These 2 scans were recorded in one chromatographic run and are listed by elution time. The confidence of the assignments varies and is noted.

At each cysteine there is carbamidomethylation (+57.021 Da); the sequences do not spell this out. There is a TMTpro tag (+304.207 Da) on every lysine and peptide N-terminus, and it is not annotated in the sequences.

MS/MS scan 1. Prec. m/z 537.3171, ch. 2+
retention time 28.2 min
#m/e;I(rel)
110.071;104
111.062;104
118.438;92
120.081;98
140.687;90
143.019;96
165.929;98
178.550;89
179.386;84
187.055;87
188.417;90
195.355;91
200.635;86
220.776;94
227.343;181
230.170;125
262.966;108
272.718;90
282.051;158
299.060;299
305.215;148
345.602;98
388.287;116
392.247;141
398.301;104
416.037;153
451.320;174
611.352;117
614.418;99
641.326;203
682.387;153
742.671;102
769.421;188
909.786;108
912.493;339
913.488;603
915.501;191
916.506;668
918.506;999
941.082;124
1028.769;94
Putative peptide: TGELPPR, probability 45% / something else, probability 55%
Peak labels:
y5 611.352
cleaved tag 305.215

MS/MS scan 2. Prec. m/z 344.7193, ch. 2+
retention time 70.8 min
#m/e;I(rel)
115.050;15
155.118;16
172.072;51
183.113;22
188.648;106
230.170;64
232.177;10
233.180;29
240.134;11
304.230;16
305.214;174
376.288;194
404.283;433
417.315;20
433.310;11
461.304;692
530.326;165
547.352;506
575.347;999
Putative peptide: no reliable match

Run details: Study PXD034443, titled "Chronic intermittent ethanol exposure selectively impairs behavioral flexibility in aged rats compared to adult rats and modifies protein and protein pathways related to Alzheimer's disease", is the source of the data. The sample is from Rattus norvegicus. The sample: material: hippocampus; time: young adult (8 weeks old at start); tmt mix: ethanol gavage and water gavage rats; fraction: 7. The protease here was trypsin. Analysis was carried out on Q Exactive HF.